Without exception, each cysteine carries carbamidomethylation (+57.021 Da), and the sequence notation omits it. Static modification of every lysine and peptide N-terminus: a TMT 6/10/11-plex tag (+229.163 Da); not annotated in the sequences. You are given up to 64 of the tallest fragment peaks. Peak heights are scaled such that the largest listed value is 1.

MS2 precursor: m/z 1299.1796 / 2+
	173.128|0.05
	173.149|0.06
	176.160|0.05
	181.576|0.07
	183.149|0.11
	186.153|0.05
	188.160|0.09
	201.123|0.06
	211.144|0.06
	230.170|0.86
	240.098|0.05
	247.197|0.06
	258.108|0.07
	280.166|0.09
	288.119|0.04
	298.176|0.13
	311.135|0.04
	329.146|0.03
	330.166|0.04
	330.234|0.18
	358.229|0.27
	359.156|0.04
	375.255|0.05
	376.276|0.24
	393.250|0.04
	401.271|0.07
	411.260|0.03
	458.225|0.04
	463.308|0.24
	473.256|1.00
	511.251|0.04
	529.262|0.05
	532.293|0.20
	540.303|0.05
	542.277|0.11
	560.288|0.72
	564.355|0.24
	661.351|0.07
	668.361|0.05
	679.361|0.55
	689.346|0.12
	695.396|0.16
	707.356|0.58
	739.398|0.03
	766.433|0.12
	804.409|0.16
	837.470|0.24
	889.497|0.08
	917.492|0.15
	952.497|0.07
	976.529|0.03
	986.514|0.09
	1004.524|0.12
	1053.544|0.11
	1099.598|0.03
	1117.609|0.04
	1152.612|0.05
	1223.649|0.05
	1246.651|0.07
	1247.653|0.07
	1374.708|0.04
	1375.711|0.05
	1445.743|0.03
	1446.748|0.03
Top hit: QDSFPISLEQAVTDAAMTSK
How sure: confident
Chemical formula: C107[13C]8H187N25[15N]2O38S | Theoretical neutral mass: 2596.3460 Da | Share of listed intensity explained: 92% | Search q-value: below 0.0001 | Species: Mus musculus | Precursor neutral mass: 2596.345 Da | Order not fixed by the main ion series: none
Annotation: 173.128 internal IS-CO, 183.149 internal PI-CO, 201.123 internal IS, 211.144 internal PI, 230.170 tag ion, 240.098 internal EQ-H2O, 258.108 internal EQ, 280.166 internal PIS-H2O, 288.119 internal TDA, 298.176 internal PIS, 311.135 internal EQA-H2O, 329.146 internal EQA, 330.166 internal SLE, 330.234 a1, 358.229 b1, 359.156 internal TDAA, 376.276 y1, 411.260 internal PISL, 458.225 internal SLEQ, 463.308 y2, 473.256 b2, 532.293 a3, 540.303 internal PISLE, 542.277 b3-H2O, 560.288 b3, 564.355 y3, 668.361 internal PISLEQ, 679.361 a4, 689.346 b4-H2O, 695.396 y4, 707.356 b4, 766.433 y5, 804.409 b5, 837.470 y6, 889.497 a6, 917.492 b6, 952.497 y7, 976.529 a7, 986.514 b7-H2O, 1004.524 b7, 1053.544 y8, 1099.598 b8-H2O, 1117.609 b8, 1152.612 y9, 1223.649 y10, 1246.651 b9, 1247.653 b9 13C, 1374.708 b10, 1375.711 b10 13C, 1445.743 b11, 1446.748 b11 13C

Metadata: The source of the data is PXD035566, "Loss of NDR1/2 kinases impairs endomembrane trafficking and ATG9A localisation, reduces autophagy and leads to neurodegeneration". Origin (species): Mus musculus. Sample conditions: strain: C57BL/6J background; material: hippocampus; time: postnatal day 20; extract: total proteome (phospho-enrichment flow-through), high-pH reversed-phase fraction; tmt mix: 5 control and 5 Ndr1/2 double knockout hippocampi; fraction: high-pH fraction 4. Cleavage enzyme: trypsin. Which instrument and fragmentation? Orbitrap Eclipse and HCD.